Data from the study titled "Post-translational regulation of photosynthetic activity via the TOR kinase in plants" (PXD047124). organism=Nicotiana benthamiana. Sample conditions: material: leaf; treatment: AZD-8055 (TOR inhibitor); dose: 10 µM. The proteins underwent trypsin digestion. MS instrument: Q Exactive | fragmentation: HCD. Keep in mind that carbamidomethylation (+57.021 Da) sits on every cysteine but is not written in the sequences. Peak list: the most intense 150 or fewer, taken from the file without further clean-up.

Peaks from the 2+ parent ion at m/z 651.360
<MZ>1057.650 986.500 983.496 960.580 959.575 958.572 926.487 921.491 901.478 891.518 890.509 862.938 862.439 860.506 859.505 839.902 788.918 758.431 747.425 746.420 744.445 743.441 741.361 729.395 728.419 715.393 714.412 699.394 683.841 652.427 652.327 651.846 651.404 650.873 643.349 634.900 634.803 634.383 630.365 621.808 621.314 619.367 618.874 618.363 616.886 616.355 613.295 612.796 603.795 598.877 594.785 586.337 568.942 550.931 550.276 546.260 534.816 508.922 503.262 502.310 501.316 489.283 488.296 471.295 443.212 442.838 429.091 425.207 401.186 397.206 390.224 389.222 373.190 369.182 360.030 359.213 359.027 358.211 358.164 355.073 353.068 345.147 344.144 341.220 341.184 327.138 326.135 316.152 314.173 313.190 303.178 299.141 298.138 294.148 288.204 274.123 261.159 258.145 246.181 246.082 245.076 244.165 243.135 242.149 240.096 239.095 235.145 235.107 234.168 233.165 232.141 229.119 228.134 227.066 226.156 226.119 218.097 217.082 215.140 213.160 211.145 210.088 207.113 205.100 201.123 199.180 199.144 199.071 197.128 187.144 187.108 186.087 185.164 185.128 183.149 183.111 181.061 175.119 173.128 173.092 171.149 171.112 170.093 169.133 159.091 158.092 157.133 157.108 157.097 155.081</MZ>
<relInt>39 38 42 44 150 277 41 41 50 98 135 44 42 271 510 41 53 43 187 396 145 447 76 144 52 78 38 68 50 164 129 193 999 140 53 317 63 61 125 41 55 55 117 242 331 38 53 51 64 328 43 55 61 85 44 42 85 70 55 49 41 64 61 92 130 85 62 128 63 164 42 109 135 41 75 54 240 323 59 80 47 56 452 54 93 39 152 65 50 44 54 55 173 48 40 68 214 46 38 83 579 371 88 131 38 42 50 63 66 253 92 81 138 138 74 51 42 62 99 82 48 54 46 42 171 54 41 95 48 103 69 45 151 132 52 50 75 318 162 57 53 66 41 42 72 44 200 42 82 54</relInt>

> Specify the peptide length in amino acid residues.
Its length is 11 residues.

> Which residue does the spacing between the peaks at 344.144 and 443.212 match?
For a gap of 99.068, the match is valine (V), with residue mass 99.068.

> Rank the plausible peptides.
1. EDVVIQFINPK - almost certain, 99%

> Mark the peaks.
  217.082 a2
  226.156 y2-18
  227.066 b2-18
  244.165 y2
  245.076 b2
  246.082 b2 13C
  314.173 internal-DVV
  316.152 a3
  326.135 b3-18
  327.138 b3-18 13C
  341.184 y3-17
  341.220 internal-VIQ
  344.144 b3
  345.147 b3 13C
  358.211 y3
  359.213 y3 13C
  425.207 b4-18
  443.212 b4
  471.295 y4
  503.262 internal-QFIN
  618.363 y5
  619.367 y5 13C
  729.395 y6-17
  746.420 y6
  747.425 y6 13C
  859.505 y7
  860.506 y7 13C
  926.487 b8-18
  958.572 y8
  959.575 y8 13C
  960.580 y8 13C2
  1057.650 y9

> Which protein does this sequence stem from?
Nascent polypeptide-associated complex subunit beta (LOC104242433, A0A1U7YAB9, Nicotiana sylvestris), residues 62 to 72 (other genes whose proteins hold it: 5).

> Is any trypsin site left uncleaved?
None present.

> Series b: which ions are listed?
b2, b3 and b4.